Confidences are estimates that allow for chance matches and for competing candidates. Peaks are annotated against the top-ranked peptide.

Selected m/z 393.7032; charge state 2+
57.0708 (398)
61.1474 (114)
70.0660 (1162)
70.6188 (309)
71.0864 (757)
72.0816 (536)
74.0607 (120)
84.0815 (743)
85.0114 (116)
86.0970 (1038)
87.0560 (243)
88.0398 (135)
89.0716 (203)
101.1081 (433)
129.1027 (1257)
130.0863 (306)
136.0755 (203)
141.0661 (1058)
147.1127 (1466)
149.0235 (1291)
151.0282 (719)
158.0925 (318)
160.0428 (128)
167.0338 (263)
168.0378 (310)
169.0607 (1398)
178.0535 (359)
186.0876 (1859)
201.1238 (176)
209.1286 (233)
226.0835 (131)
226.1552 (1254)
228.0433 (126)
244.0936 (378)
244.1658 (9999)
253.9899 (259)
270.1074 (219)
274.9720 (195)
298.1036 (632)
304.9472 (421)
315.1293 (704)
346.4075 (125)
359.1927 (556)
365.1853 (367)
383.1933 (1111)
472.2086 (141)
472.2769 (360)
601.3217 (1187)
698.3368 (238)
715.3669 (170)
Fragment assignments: 70.0660 [imm P]; 84.0815 [imm K-NH3]; 86.0970 [imm L/I]; 87.0560 [imm N]; 88.0398 [imm D]; 101.1081 [imm K]; 129.1027 [y(1)-H2O]; 130.0863 [y(1)-NH3]; 147.1127 [y(1)]; 158.0925 [a(2)]; 169.0607 [b(2)-NH3]; 186.0876 [b(2)]; 226.0835 [int(NE-H2O)]; 226.1552 [y(2)-H2O]; 244.0936 [int(NE)]; 244.1658 [y(2)]; 298.1036 [b(3)-NH3]; 315.1293 [b(3)]; 359.1927 [y(3)]; 472.2769 [y(4)]; 601.3217 [y(5)]; 698.3368 [y(6)-NH3]; 715.3669 [y(6)]
First choice: ANELDPK (0.99)
Modifications: none | Error: -0.1 ppm | Bonds covered: 6 of 6 | Precursor neutral mass: 785.392 Da | Stretches of unproven order: none

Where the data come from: Derived from Flavobacterium johnsoniae. Recorded for this sample: strain: CJ1827 (streptomycin-resistant derivative of ATCC 17061); material: cell lysate; medium: Casitone Yeast Extract (CYE); extract: anti-GFP co-immunoprecipitation after DSSO cross-linking. Proteolysis: trypsin. Acquisition instrument: Q Exactive Plus. Fragment m/z values are singly charged equivalents where a charge could be assigned, and as recorded otherwise.